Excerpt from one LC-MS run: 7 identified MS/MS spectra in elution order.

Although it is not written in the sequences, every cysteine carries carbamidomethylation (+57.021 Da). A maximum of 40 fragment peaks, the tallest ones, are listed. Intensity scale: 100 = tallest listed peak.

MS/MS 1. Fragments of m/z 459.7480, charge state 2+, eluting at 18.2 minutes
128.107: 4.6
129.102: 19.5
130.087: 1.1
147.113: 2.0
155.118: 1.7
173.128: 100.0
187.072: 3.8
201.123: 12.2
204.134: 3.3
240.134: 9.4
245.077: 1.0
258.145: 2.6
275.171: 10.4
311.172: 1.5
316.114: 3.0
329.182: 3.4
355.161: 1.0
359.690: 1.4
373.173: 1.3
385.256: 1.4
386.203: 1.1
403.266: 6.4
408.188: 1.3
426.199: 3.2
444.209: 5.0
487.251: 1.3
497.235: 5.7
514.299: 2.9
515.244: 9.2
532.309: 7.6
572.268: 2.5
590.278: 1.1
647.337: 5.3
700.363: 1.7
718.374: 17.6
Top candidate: SIADEKAGK
Match confidence: confident, 99%
Elemental formula: C38H67N11O15
Order not shown by the fragments: S1-I2
Annotated peaks: 147.113 [y1] | 204.134 [y2] | 275.171 [y3] | 403.266 [y4] | 532.309 [y5] | 647.337 [y6] | 718.374 [y7] | 359.690 [y7^2] | 201.123 [b2] | 129.102 [y1-H2O] | 130.087 [y1-NH3] | 258.145 [y3-NH3] | 385.256 [y4-H2O] | 514.299 [y5-H2O] | 700.363 [y7-H2O] | 173.128 [a2] | 187.072 [int AD] | 245.077 [int DE] | 311.172 [int EKA-H2O] | 316.114 [int ADE] | 329.182 [int EKA] | 355.161 [int DEK-H2O] | 373.173 [int DEK] | 386.203 [int EKAG] | 444.209 [int ADEK]

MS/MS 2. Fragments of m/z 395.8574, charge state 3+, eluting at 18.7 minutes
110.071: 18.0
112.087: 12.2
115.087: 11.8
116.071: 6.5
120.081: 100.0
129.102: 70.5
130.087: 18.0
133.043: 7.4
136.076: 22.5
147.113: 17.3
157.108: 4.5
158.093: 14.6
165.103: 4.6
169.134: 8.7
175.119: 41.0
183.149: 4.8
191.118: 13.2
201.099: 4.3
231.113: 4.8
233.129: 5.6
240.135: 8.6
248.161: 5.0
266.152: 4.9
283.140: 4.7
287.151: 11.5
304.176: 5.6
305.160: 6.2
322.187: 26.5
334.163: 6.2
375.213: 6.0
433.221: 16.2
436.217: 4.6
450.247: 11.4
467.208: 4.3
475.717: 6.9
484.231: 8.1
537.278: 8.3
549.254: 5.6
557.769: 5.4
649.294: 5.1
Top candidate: AFRCNSQFR
Match confidence: confident, 99%
Elemental formula: C50H76N18O14S
Order not shown by the fragments: C4-N5
Annotated peaks: 175.119 [y1] | 322.187 [y2] | 450.247 [y3] | 537.278 [y4] | 484.231 [y7^2] | 557.769 [y8^2] | 375.213 [b3] | 649.294 [b5] | 157.108 [y1-H2O] | 158.093 [y1-NH3] | 304.176 [y2-H2O] | 305.160 [y2-NH3] | 433.221 [y3-NH3] | 475.717 [y7-NH3^2] | 549.254 [y8-NH3^2] | 191.118 [a2] | 112.087 [immonium R-NH3] | 120.081 [immonium F] | 133.043 [immonium C(cam)]

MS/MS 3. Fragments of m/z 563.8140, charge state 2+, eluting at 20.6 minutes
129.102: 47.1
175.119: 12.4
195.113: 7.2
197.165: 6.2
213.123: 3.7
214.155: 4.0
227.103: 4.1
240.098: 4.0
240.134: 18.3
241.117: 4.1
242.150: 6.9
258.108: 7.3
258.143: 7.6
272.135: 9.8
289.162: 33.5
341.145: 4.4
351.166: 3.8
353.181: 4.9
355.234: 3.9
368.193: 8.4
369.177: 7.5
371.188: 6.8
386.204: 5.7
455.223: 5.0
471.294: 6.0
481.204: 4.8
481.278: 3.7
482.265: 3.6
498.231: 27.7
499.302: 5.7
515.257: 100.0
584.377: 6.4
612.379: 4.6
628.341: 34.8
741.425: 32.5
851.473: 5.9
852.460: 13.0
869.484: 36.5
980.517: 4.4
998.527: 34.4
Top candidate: KEQLIPENR
Match confidence: confident, 99%
Elemental formula: C48H83N15O16
Order not shown by the fragments: P6-E7
Annotated peaks: 175.119 [y1] | 289.162 [y2] | 515.257 [y4] | 628.341 [y5] | 741.425 [y6] | 869.484 [y7] | 998.527 [y8] | 258.143 [b2] | 386.204 [b3] | 272.135 [y2-NH3] | 498.231 [y4-NH3] | 851.473 [y7-H2O] | 852.460 [y7-NH3] | 980.517 [y8-H2O] | 240.134 [b2-H2O] | 241.117 [b2-NH3] | 368.193 [b3-H2O] | 369.177 [b3-NH3] | 481.278 [b4-H2O] | 482.265 [b4-NH3] | 214.155 [int QL-CO] | 227.103 [int PE] | 240.098 [int EQ-H2O] | 242.150 [int QL] | 258.108 [int EQ] | 341.145 [int PEN] | 355.234 [int QLI]

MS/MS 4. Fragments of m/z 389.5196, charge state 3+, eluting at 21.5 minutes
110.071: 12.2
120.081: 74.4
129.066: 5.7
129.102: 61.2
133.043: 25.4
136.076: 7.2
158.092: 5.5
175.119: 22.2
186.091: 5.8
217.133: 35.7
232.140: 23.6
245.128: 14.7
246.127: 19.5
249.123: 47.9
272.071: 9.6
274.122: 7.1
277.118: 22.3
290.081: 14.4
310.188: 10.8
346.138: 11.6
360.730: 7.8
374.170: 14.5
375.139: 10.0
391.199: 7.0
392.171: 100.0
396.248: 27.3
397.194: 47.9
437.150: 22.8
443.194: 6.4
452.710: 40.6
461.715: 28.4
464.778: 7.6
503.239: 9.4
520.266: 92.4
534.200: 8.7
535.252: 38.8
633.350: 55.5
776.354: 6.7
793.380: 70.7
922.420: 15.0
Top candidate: PFECLKCGR
Match confidence: confident, 99%
Elemental formula: C49H79N15O14S2
Order not shown by the fragments: none
Annotated peaks: 175.119 [y1] | 232.140 [y2] | 392.171 [y3] | 520.266 [y4] | 633.350 [y5] | 793.380 [y6] | 397.194 [y6^2] | 922.420 [y7] | 461.715 [y7^2] | 535.252 [y8^2] | 245.128 [b2] | 374.170 [b3] | 534.200 [b4] | 158.092 [y1-NH3] | 503.239 [y4-NH3] | 776.354 [y6-NH3] | 452.710 [y7-H2O^2] | 217.133 [a2] | 246.127 [int CL-CO] | 249.123 [int FE-CO] | 272.071 [int EC-H2O] | 274.122 [int CL] | 277.118 [int FE] | 290.081 [int EC] | 437.150 [int FEC] | 120.081 [immonium F] | 133.043 [immonium C(cam)]

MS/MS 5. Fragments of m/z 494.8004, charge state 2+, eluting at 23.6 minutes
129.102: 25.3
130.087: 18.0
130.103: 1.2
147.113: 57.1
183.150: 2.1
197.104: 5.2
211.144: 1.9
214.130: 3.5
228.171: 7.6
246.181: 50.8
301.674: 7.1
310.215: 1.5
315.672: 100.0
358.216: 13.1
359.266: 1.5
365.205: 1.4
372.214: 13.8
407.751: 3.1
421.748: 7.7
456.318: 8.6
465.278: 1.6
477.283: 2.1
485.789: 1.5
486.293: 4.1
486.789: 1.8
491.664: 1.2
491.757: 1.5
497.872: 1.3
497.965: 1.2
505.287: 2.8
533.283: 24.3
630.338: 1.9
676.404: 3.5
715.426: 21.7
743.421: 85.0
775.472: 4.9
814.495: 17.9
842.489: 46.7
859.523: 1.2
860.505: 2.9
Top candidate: GRVGYPIVK
Match confidence: confident, 99%
Elemental formula: C46H77N13O11
Order not shown by the fragments: G1-R2, G4-Y5
Annotated peaks: 147.113 [y1] | 246.181 [y2] | 359.266 [y3] | 456.318 [y4] | 676.404 [y6] | 775.472 [y7] | 214.130 [b2] | 533.283 [b5] | 630.338 [b6] | 315.672 [b6^2] | 743.421 [b7] | 372.214 [b7^2] | 842.489 [b8] | 421.748 [b8^2] | 129.102 [y1-H2O] | 130.087 [y1-NH3] | 228.171 [y2-H2O] | 197.104 [b2-NH3] | 505.287 [a5] | 715.426 [a7] | 814.495 [a8] | 183.150 [int PI-CO] | 211.144 [int PI] | 310.215 [int PIV]

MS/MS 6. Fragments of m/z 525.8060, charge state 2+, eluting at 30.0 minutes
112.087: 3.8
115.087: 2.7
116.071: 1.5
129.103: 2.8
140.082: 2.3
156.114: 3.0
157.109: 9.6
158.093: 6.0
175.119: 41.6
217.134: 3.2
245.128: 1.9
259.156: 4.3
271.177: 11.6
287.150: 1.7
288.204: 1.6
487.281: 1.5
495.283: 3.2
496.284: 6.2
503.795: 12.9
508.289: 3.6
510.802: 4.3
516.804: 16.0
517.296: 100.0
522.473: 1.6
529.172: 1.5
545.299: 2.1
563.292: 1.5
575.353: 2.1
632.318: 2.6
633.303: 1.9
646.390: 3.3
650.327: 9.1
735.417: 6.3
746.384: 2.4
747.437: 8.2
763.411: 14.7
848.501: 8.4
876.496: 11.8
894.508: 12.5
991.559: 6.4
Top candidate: RFTASSILR
Match confidence: confident, 99%
Elemental formula: C46H79N15O13
Order not shown by the fragments: none
Annotated peaks: 175.119 [y1] | 288.204 [y2] | 575.353 [y5] | 646.390 [y6] | 747.437 [y7] | 894.508 [y8] | 563.292 [b5] | 650.327 [b6] | 763.411 [b7] | 876.496 [b8] | 157.109 [y1-H2O] | 158.093 [y1-NH3] | 271.177 [y2-NH3] | 287.150 [b2-NH3] | 632.318 [b6-H2O] | 633.303 [b6-NH3] | 746.384 [b7-NH3] | 735.417 [a7] | 848.501 [a8] | 516.804 [precursor-H2O^2] | 517.296 [precursor-NH3^2] | 112.087 [immonium R-NH3]

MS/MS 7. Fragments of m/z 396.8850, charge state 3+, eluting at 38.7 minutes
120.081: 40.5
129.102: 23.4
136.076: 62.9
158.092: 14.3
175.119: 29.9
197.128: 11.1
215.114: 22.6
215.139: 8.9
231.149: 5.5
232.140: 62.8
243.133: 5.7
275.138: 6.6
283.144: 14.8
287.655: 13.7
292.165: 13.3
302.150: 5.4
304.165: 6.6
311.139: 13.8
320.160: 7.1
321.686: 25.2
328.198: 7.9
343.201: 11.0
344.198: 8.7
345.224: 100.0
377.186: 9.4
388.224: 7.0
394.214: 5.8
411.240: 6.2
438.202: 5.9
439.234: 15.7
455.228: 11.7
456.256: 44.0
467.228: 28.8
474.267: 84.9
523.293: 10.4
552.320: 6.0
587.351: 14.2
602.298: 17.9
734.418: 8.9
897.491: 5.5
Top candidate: YKYFLELGR
Match confidence: confident, 99%
Elemental formula: C58H85N13O14
Order not shown by the fragments: Y1-K2
Annotated peaks: 175.119 [y1] | 232.140 [y2] | 345.224 [y3] | 474.267 [y4] | 587.351 [y5] | 734.418 [y6] | 897.491 [y7] | 292.165 [b2] | 455.228 [b3] | 602.298 [b4] | 158.092 [y1-NH3] | 215.114 [y2-NH3] | 328.198 [y3-NH3] | 456.256 [y4-H2O] | 275.138 [b2-NH3] | 438.202 [b3-NH3] | 215.139 [int LE-CO] | 243.133 [int LE] | 283.144 [int YF-CO] | 311.139 [int YF] | 439.234 [int KYF] | 552.320 [int KYFL] | 120.081 [immonium F] | 136.076 [immonium Y]

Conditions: The sample: run type: standard. MS2 fragmentation method: HCD. Sample: chemically synthesised peptides.